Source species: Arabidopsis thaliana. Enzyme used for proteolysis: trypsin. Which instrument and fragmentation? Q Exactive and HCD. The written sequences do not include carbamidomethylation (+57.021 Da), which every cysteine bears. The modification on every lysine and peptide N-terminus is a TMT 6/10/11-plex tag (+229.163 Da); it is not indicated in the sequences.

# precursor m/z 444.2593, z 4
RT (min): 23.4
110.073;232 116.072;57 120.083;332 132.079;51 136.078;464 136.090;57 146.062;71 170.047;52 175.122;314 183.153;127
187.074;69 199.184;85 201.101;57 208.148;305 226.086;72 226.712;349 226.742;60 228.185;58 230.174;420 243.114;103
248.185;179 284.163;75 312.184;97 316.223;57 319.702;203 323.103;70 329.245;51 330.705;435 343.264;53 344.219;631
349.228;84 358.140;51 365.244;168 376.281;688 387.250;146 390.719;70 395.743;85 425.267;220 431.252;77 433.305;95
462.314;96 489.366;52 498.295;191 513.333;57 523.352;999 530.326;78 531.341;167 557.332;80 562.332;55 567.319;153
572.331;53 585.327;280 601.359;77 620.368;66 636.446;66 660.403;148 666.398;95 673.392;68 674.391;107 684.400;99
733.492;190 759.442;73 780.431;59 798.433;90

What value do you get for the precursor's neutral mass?
The expression (m/z − 1.00728) × 4 evaluates to 1773.008 Da.

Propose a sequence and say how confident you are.
NPGSVNQDPIFK [0.99]

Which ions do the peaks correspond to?
523.352 -> y2 | 376.281 -> y1 | 344.219 -> b1 | 230.174 -> tag ion | 120.083 -> immonium F | 585.327 -> b4 | 498.295 -> b3 | 733.492 -> y4 | 567.319 -> b4-H2O | 684.400 -> b5 | 557.332 -> a4 | 780.431 -> b6-H2O | 316.223 -> a1 | 358.140 -> internal-NQD

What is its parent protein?
Chlorophyll a-b binding protein 4, chloroplastic (LHCA4, P27521), residues 163 to 174; number of other genes with the same peptide: 1.

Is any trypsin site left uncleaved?
No missed cleavages.

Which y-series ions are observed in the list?
y1, y2 and y4.

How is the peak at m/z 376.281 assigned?
The ion y1 gives the peak at m/z 376.281; it corresponds to the last residue (K), charge 1+.